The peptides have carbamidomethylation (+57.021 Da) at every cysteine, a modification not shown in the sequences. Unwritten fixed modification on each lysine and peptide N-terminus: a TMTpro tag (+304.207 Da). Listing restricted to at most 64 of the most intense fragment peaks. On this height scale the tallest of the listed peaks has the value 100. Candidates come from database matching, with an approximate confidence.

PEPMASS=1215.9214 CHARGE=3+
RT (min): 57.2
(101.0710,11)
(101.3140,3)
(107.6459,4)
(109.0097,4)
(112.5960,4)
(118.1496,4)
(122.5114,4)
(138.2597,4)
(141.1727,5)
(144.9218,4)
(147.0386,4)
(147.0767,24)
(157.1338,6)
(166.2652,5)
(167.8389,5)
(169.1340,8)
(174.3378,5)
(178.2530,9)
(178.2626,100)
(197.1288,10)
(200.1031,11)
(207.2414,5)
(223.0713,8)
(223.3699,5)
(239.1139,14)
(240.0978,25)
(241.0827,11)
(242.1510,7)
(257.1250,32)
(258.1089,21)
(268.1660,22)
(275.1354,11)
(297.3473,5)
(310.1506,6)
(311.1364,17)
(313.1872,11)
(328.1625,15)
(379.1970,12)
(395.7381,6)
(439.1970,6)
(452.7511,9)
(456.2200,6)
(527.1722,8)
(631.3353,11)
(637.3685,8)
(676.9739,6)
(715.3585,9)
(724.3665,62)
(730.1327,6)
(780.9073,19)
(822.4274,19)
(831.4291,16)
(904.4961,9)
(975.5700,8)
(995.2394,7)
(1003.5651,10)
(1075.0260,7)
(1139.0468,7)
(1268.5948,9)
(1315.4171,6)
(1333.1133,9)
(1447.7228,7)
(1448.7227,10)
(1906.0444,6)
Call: RGNNSAVGSNADLTIEEDEEEEPVALQQAQQ
Probability correct: 90%
Alternative assignments: -
Modifications: only the fixed ones
Elemental formula: C143[13C]7H242N42[15N]2O61
Monoisotopic mass: 3644.7363 Da
Precursor mass error: +1.7 ppm
Share of listed intensity explained: 48%
Cleavages seen: 9 of 30
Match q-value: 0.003
Protein's organism: Mus musculus
Neutral mass: 3644.742 Da
Termini: one end was not made by the enzyme
Order not fixed by the main ion series: R1-A6, G8-N10, A11-D12, I15-E19, E20-A29
Annotated peaks:
147.0767 y(1)
275.1354 y(2)
904.4961 b(6)
452.7511 b(6) 2+
1003.5651 b(7)
631.3353 b(10) 2+
1447.7228 b(12)
724.3665 b(12) 2+
780.9073 b(13) 2+
831.4291 b(14) 2+
1139.0468 b(19) 2+
257.1250 y(2)-H2O
258.1089 y(2)-NH3
328.1625 y(3)-H2O
456.2200 y(4)-H2O
715.3585 b(12)-H2O 2+
822.4274 b(14)-H2O 2+
975.5700 a(7)
268.1660 int. PVA
313.1872 int. ALQ
637.3685 int. PVALQQ
101.0710 imm Q
1448.7227 b(12) iso1

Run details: The sample was sourced from Mus musculus. Sample conditions: material: heart. Protein digestion was performed with trypsin. The measurements used Orbitrap Fusion Lumos as the mass spectrometer and HCD for fragmentation.